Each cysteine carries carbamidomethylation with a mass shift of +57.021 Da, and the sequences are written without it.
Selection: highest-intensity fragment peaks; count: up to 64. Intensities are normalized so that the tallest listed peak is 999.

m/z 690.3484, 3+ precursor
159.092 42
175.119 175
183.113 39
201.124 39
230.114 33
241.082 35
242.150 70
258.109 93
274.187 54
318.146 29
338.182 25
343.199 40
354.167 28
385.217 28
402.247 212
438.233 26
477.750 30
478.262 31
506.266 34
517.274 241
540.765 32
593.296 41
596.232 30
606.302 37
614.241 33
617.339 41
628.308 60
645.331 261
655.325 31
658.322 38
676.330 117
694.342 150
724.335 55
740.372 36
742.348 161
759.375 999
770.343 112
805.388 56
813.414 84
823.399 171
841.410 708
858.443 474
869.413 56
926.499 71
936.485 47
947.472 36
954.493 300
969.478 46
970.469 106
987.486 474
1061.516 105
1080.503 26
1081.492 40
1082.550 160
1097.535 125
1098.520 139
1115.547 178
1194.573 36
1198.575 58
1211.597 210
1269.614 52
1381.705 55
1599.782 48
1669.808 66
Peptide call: KVDYSTFLQEVNQDQVR
Confidence in the match: firm, 99%
Molecular formula: C90H141N25O31
Calculated monoisotopic mass: 2068.0225 Da
Intensity explained: 83%
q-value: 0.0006
Observed mass: 2068.023 Da
Peak labels: 175.119 -> y1 +R, 274.187 -> y2 +V, 402.247 -> y3 +Q, 517.274 -> y4 +D, 645.331 -> y5 +Q, 759.375 -> y6 +N, 858.443 -> y7 +V, 987.486 -> y8 +E, 1115.547 -> y9 +Q, 343.199 -> b3 +KVD, 506.266 -> b4 +Y, 593.296 -> b5 +S, 694.342 -> b6 +T, 841.410 -> b7 +F, 954.493 -> b8 +L, 477.750 -> b8 2+, 1082.550 -> b9 +Q, 1211.597 -> b10 +E, 606.302 -> b10 2+, 385.217 -> y3-NH3, 628.308 -> y5-NH3, 742.348 -> y6-NH3, 969.478 -> y8-H2O, 970.469 -> y8-NH3, 1097.535 -> y9-H2O, 1098.520 -> y9-NH3, 676.330 -> b6-H2O, 823.399 -> b7-H2O, 936.485 -> b8-H2O, 1194.573 -> b10-NH3, 813.414 -> a7, 926.499 -> a8, 230.114 -> QE-CO internal, 242.150 -> LQ internal, 258.109 -> QE internal

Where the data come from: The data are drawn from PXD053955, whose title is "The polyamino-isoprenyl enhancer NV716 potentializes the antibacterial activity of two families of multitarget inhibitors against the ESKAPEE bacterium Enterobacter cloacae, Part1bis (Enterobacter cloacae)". The sample is from Enterobacter cloacae. Experimental condition: strain: ATCC 23355; material: cell lysate; extract: streptavidin enrichment of click-labelled proteins. Digest: trypsin. Instrument: Q Exactive Plus. Multiply charged fragments may be listed at their singly charged m/z, since the data were charge-deconvoluted.